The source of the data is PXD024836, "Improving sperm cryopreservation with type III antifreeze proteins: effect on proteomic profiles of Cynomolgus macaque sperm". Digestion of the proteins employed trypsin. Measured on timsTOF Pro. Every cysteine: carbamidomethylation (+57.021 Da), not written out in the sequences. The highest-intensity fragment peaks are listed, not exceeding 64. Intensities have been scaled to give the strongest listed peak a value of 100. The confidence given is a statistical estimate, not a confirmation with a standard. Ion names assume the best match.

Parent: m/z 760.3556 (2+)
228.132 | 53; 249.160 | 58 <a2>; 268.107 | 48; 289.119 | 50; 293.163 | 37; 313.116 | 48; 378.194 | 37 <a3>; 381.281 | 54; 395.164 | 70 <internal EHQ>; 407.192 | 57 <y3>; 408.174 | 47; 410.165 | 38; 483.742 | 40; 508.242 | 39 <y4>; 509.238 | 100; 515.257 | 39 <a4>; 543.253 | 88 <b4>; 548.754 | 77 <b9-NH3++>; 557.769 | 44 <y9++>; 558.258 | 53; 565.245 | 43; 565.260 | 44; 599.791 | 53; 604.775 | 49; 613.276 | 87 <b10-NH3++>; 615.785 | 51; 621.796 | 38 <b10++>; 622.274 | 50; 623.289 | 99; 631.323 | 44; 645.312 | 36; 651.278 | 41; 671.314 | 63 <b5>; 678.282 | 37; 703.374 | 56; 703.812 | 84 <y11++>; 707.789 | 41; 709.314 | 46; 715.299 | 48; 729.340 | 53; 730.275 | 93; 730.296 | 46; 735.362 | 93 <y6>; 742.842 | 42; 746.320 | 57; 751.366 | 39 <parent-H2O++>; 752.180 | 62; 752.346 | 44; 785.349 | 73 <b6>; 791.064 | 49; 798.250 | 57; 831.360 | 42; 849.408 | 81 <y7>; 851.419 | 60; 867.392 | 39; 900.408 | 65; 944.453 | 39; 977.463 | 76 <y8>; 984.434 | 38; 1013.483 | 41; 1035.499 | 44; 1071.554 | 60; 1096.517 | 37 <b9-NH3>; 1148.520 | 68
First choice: LYEHQNNLTEMK
Assignment confidence: confident, 99%
Explained intensity: 34% | Bond coverage: 8 of 11 | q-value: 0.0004 | Observed mass: 1518.697 Da | Termini: one end was not made by the enzyme